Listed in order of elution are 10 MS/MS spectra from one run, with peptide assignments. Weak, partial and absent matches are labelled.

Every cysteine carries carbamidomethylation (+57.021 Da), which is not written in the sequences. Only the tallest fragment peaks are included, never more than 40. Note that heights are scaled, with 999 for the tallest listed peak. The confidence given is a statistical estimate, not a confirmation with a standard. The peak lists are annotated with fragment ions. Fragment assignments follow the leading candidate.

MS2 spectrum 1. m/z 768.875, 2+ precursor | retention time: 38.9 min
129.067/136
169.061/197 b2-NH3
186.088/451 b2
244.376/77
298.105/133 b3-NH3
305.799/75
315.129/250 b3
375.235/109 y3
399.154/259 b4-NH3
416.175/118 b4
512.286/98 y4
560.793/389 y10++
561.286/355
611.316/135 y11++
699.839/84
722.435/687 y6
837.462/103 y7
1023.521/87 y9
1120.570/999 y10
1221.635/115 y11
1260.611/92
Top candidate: GQETPGEDPLHLSR selected as M+1
Chance of being right: 99%
Modifications: none | Intensity explained: 83% | Cleavages seen: 8 of 13 | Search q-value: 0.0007 | Protein: Probable exo-1,4-beta-xylosidase bxlB (bxlB, Q2TYT2) | Protein positions: 188-201 | Organism: Aspergillus oryzae | Measured neutral mass: 1535.735 Da (M+1 peak)

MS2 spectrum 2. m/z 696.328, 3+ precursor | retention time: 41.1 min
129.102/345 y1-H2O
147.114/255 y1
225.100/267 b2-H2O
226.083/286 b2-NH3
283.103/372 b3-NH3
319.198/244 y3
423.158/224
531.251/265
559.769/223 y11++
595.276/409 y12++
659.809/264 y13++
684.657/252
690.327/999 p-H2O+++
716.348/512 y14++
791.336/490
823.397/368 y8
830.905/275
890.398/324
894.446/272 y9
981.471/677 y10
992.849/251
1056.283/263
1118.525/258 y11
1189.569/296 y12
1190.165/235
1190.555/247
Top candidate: QNGQDILEAHSASGSSWTAK
Chance of being right: 90%
Modifications: none | Intensity explained: 68% | Cleavages seen: 9 of 19 | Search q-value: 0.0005 | Protein: SspA (sspA, C5H8J4) | Protein positions: 24-43 | Organism: Aspergillus oryzae | Measured neutral mass: 2085.962 Da | Termini: one end was not made by the enzyme

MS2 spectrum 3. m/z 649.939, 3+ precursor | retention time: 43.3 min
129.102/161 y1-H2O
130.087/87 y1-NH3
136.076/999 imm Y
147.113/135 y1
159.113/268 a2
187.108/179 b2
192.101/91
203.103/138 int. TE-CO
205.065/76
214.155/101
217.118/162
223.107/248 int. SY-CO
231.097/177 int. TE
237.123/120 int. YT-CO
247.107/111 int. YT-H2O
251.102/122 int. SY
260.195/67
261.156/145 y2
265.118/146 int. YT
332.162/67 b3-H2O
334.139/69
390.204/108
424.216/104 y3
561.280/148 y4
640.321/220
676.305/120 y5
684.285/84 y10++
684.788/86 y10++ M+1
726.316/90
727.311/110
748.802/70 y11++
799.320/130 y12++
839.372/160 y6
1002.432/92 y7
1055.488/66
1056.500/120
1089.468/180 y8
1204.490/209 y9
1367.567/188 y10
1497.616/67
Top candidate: VSYTEYDSYYDHYNK selected as M+1
Chance of being right: 99%
Modifications: none | Intensity explained: 78% | Cleavages seen: 13 of 14 | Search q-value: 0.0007 | Protein: DNA, SC020 (AO090020000650, Q2U3R5) | Protein positions: 376-390 | Organism: Aspergillus oryzae | Measured neutral mass: 1946.795 Da (M+1 peak)

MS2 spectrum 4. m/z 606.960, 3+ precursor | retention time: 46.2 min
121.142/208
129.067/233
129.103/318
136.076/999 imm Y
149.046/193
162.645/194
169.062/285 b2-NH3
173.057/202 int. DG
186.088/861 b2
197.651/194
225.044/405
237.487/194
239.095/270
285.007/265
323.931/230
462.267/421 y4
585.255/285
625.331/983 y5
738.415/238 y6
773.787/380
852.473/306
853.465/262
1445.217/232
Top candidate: GQVTSDGGTYNIYTSVR selected as M+1
Chance of being right: 90%
Modifications: none | Intensity explained: 49% | Cleavages seen: 4 of 16 | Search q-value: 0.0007 | Protein: Endo-1,4-beta-xylanase A (xlnA, Q9HFA4) | Protein positions: 148-164 | Organism: Aspergillus oryzae | Measured neutral mass: 1817.858 Da (M+1 peak)

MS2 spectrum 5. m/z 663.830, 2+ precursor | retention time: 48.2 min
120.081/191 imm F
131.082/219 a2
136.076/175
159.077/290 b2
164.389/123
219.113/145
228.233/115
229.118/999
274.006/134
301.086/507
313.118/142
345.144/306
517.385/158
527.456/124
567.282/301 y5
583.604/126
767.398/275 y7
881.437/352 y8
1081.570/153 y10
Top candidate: SASSLNSIGDTFK
Chance of being right: 90%
Modifications: none | Intensity explained: 37% | Cleavages seen: 5 of 12 | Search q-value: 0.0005 | Protein: DNA, SC023 (AO090023000905, Q2UGB5) | Protein positions: 86-98 | Organism: Aspergillus oryzae | Measured neutral mass: 1325.645 Da | Termini: one end was not made by the enzyme

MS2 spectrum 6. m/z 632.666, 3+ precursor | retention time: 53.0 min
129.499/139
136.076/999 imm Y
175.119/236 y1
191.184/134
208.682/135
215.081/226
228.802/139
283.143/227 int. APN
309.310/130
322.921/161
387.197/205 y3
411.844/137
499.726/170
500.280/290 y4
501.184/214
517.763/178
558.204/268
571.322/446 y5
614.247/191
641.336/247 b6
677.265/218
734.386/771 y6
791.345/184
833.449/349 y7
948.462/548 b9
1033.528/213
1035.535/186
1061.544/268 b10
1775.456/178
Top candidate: RTAPNTYSGIVYALPDR selected as M+2
Chance of being right: 99%
Modifications: none | Intensity explained: 59% | Cleavages seen: 8 of 16 | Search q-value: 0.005 | Protein: DNA, SC005 (AO090005001347, Q2UQ90) | Protein positions: 109-125 | Organism: Aspergillus oryzae | Measured neutral mass: 1894.976 Da (M+2 peak)

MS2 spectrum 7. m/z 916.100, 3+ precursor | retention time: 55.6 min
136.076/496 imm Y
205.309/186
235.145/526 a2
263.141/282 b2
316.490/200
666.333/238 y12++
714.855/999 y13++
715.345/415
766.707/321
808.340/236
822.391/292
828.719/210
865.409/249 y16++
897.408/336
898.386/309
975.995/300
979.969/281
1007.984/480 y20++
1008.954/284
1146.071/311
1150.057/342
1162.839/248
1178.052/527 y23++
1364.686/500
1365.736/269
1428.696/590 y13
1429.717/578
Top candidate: YVQGPWGGGNAMVPHM[+15.9949]SGTSIDAQIR selected as M+1
Chance of being right: 60%
Could also be: something else, probability 40%
Measured neutral mass: 2745.278 Da (M+1 peak)

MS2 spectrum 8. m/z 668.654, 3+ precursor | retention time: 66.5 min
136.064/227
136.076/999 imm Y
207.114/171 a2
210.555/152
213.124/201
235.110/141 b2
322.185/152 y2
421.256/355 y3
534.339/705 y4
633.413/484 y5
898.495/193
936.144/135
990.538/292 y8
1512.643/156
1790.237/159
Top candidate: YADESGYNIDNQVLVFR selected as M+1
Chance of being right: 90%
Modifications: none | Intensity explained: 73% | Cleavages seen: 6 of 16 | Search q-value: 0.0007 | Protein: DNA, SC005 (AO090005001347, Q2UQ90) | Protein positions: 525-541 | Organism: Aspergillus oryzae | Measured neutral mass: 2002.940 Da (M+1 peak)

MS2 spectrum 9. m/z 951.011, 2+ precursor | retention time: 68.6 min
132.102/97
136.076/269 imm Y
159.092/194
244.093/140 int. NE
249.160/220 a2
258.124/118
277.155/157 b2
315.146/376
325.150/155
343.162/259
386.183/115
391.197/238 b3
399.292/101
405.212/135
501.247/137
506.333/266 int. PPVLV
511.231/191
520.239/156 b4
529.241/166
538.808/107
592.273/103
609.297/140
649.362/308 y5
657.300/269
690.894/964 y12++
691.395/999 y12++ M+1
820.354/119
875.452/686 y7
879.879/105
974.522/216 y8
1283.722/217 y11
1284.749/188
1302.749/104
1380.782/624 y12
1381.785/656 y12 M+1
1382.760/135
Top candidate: YINEPPVLVPEPEYIK selected as M+1
Chance of being right: 90%
Modifications: none | Intensity explained: 65% | Cleavages seen: 7 of 15 | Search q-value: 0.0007 | Protein: DNA, SC011 (AO090011000198, Q2U128) | Protein positions: 495-510 | Organism: Aspergillus oryzae | Measured neutral mass: 1900.007 Da (M+1 peak)

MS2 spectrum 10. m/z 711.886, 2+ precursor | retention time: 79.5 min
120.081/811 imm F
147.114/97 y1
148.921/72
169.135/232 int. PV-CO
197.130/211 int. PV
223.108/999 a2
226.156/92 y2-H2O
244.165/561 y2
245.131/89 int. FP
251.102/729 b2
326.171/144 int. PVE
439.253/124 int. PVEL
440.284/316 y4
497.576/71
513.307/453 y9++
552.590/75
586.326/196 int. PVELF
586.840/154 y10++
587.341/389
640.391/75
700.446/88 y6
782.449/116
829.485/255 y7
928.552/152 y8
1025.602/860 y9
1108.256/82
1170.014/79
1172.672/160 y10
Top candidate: SYFPVELFPVPK
Chance of being right: 99%
Modifications: none | Intensity explained: 88% | Cleavages seen: 8 of 11 | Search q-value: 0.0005 | Protein: DNA, SC005 (AO090005001384, Q2UQ56) | Protein positions: 334-345 | Organism: Aspergillus oryzae | Measured neutral mass: 1421.757 Da | Termini: one end was not made by the enzyme

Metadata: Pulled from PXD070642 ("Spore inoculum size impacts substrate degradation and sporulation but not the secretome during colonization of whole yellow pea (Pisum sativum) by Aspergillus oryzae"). The study covers Lathyrus oleraceus and Aspergillus oryzae RIB40. Aqueous extracts of colonized peas; SDC lysis, TCEP/CAA reduction-alkylation, Lys-C/trypsin digestion, C18 cleanup; nanoLC C18 85 min gradient, Orbitrap Exploris 480 DDA HCD, technical triplicates. Experimental condition: material: aqueous extract of colonized pea; time: 7 days; medium: whole yellow pea (solid-state fermentation). Proteolytic enzyme: trypsin. Spectra were acquired on Orbitrap Exploris 480.